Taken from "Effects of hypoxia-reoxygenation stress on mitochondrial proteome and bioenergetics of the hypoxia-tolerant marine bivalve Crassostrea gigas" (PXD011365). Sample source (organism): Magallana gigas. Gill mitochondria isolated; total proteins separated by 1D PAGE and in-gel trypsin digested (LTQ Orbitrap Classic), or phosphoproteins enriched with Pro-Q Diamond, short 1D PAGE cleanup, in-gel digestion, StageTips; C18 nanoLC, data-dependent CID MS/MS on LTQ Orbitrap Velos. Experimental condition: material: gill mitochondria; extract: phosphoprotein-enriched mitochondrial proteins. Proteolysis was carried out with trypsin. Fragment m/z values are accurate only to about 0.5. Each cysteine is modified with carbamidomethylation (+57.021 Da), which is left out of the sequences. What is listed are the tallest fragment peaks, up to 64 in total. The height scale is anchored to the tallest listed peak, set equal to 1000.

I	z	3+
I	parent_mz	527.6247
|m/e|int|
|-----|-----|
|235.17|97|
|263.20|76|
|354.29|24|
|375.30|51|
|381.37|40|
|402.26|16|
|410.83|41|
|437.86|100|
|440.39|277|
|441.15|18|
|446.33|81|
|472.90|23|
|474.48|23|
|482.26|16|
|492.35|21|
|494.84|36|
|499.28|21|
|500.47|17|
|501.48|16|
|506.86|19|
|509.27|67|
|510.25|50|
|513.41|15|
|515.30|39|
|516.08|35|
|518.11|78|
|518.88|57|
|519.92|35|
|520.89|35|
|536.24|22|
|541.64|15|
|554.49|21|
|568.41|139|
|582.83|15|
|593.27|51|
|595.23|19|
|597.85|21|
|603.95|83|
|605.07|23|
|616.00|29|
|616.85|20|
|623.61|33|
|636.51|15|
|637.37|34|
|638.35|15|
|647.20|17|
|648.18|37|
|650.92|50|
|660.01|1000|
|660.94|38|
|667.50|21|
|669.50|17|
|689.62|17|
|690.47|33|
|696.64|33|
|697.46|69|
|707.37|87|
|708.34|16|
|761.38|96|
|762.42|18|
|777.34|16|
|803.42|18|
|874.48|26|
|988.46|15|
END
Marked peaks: 568.41 b10++, 437.86 b8++, 235.17 b2, 761.38 b7, 707.37 y6, 603.95 b11++, 446.33 y4, 593.27 y5, 375.30 y3, 410.83 y7++, 381.37 b7++, 648.18 b6, 494.84 b9++, 874.48 b8, 762.42 b7 iso1, 708.34 y6 iso1
First choice: HPQADVLINFASLR - 99%
Formula: C71H113N21O20; Calculated mass: 1579.8471 Da; Cleavages seen: 7 of 13; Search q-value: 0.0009; Measured neutral mass: 1579.852 Da